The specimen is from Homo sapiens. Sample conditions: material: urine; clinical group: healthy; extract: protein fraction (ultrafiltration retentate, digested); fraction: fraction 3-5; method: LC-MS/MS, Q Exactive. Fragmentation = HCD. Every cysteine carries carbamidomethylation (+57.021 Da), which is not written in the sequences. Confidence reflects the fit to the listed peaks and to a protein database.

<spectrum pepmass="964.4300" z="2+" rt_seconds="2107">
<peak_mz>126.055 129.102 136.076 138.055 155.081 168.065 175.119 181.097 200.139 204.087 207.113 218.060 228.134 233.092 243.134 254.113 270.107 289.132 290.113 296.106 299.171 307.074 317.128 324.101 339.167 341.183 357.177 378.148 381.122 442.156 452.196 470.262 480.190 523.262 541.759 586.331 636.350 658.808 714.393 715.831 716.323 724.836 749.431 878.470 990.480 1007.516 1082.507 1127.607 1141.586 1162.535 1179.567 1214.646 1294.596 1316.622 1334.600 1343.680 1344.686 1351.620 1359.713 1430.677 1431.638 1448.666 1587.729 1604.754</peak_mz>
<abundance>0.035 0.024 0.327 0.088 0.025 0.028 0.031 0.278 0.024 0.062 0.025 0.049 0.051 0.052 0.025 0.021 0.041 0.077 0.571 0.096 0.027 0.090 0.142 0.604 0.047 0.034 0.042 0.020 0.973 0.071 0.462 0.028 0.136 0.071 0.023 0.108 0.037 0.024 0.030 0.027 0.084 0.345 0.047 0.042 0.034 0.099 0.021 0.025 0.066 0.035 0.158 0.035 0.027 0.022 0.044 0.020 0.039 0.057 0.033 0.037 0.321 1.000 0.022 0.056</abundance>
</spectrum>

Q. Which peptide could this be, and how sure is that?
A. YCGVPGDGDEELLRFSN
Posterior probability: 99%

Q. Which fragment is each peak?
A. 136.076 [imm. Y], 155.081 [int(PG)], 218.060 [int(CG)], 243.134 [int(EL)], 270.107 [int(PGD)], 296.106 [a2], 317.128 [int(CGV)], 324.101 [b2], 381.122 [b3], 442.156 [int(PGDGD)], 452.196 [a4], 480.190 [b4], 523.262 [y4], 636.350 [y5], 715.831 [y13-H2O 2+], 716.323 [y13-NH3 2+], 724.836 [y13 2+], 749.431 [y6], 878.470 [y7], 1007.516 [y8], 1162.535 [y10-NH3], 1179.567 [y10], 1294.596 [y11], 1351.620 [y12], 1431.638 [y13-NH3], 1448.666 [y13], 1587.729 [y15-NH3], 1604.754 [y15]

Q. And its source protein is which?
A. Protein AMBP (AMBP, P02760), residues 336 to 352.

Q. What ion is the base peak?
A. The peak at m/z 1448.666 is y13: the last 13 residues (PGDGDEELLRFSN), charge 1+.

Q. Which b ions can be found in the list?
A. b2, b3 and b4.

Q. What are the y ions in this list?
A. y4, y5, y6, y7, y8, y10, y11, y12, y13 and y15.